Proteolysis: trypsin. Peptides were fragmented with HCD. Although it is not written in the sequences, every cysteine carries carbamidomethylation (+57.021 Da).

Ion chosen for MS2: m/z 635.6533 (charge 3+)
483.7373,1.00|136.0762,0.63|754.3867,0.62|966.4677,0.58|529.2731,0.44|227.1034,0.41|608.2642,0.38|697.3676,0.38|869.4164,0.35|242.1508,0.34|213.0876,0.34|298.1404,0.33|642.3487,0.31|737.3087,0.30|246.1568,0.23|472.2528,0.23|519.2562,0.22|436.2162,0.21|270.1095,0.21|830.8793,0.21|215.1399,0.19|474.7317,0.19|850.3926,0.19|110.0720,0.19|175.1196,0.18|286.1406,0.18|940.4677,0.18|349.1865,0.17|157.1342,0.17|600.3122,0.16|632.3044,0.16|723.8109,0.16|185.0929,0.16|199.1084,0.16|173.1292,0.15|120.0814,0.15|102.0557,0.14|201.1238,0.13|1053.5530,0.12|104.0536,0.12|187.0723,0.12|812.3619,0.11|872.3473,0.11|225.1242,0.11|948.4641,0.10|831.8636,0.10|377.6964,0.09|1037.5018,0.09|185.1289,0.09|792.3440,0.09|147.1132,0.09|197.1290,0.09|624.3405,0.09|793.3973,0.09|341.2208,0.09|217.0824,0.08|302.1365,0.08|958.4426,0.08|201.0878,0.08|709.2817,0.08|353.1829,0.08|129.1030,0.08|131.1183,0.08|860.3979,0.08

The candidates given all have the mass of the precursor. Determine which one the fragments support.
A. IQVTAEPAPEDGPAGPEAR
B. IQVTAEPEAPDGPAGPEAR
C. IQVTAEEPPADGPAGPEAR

B
Count of matched b and y ions: 14 for A, 18 for B and 16 for C.

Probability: 99%
Annotated peaks: 102.06 immonium E; 173.13 int VT-CO; 175.12 y1; 185.09 int PD-CO; 199.11 int EP-CO; 201.09 int AE; 201.12 int VT; 213.09 int PD; 225.12 b2-NH3; 227.10 int EP; 242.15 b2; 246.16 y2; 270.11 int PDG; 298.14 int AEP; 302.14 int TAE; 341.22 b3; 349.19 y7²⁺; 377.70 y8²⁺; 472.25 y4; 474.73 y10-H2O²⁺; 483.74 y10²⁺; 519.26 y11²⁺; 529.27 y5; 600.31 y6; 624.34 b6-H2O; 632.30 y13²⁺; 642.35 b6; 697.37 y7; 754.39 y8; 869.42 y9; 948.46 y10-H2O; 966.47 y10; 1037.50 y11